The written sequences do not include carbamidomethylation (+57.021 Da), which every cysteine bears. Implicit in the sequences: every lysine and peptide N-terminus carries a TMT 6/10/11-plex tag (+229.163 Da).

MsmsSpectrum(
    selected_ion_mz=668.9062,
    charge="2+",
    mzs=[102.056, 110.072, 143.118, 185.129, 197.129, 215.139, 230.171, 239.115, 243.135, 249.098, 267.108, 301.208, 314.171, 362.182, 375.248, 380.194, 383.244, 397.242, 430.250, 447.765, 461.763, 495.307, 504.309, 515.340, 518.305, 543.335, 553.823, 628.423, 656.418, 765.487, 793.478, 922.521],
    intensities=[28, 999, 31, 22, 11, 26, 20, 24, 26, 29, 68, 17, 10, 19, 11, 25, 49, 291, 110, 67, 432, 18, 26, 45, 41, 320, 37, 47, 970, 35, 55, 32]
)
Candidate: AEILHEIAVL
How sure: confident
Other contenders: none
Molecular formula: C59[13C]4H106N13[15N]O17
Monoisotopic mass: 1335.7965 Da
Mass error: +1.0 ppm
Explained intensity: 95%
Bonds covered: 8 of 9
From protein: Serine/threonine-protein kinase 17B (STK17B, O94768)
Position in protein: 75-84
Species: Homo sapiens
Precursor neutral mass: 1335.798 Da
Order taken from the database: V9-L10
Marked peaks:
mz,ion
301.208,b1
430.250,b2
543.335,b3
656.418,b4
793.478,b5
397.242,b5 2+
922.521,b6
461.763,b6 2+
518.305,b7 2+
553.823,b8 2+
515.340,a3
628.423,a4
765.487,a5
185.129,int IA
215.139,int EI-CO
239.115,int HE-CO
243.135,int EI
249.098,int HE-H2O
267.108,int HE
314.171,int EIA
362.182,int LHE-H2O
380.194,int LHE
102.056,immonium E
110.072,immonium H
230.171,tag ion

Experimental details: Sample origin: Homo sapiens. Experimental condition: material: lysate mix of HEK293, K-562, HepG2 cells and placenta; method: kinobeads pull-down, TMT labelled. The peptides come from proteins digested with trypsin.